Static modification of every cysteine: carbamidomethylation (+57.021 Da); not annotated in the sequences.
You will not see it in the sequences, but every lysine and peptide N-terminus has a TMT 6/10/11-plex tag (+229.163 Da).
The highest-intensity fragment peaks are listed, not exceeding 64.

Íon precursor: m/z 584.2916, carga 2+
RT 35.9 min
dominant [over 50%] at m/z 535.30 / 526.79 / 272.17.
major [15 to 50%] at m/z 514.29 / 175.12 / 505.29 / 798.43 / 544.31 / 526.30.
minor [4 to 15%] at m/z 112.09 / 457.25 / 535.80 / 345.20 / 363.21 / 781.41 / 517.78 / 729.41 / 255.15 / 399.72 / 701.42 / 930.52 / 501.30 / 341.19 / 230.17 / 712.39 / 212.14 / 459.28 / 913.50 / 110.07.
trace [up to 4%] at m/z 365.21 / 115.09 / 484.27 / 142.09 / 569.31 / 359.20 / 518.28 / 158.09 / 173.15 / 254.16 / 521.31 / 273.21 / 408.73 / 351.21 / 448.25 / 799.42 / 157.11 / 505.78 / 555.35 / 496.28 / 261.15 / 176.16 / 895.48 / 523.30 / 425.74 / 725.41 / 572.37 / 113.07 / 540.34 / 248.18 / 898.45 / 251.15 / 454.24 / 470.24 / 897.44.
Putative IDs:
1. DRVES[Phospho]PR - 0.99
Modified residues: phosphorylation on S5
Mass error: +3.3 ppm
Explained intensity: 52%
Cleavages seen: 5 of 6
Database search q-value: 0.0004
Protein match: non-specific serine/threonine protein kinase (Lmtk3, A0A3B2WCD2)
Location: 1006-1012
Observed mass: 1166.569 Da
Identified fragments:
- precursor-98^2+, 535.30
- y2, 272.17
- y1, 175.12
- b5-98, 798.43
- Imm-R-17, 112.09
- b1, 345.20
- y6-98^2+, 363.21
- b4, 729.41
- y2-17, 255.15
- b5-98^2+, 399.72
- a4, 701.42
- b2, 501.30
- y3-98, 341.19
- tag ion, 230.17
- b4-17, 712.39
- b4^2+, 365.21
- b2-17, 484.27
- y5-98, 569.31
- y1-17, 158.09
- y2-18, 254.16
- b6-98^2+, 448.25
- y1-18, 157.11
- b6-98, 895.48
- y6-98, 725.41
- a3, 572.37
- y4-98, 470.24

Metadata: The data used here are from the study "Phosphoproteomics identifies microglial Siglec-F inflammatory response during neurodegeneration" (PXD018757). Sample species: Mus musculus. Recorded for this sample: method: TMT labelled, phosphopeptide enrichment, LC-MS/MS. Digestion enzyme: trypsin. How were the ions fragmented? By HCD.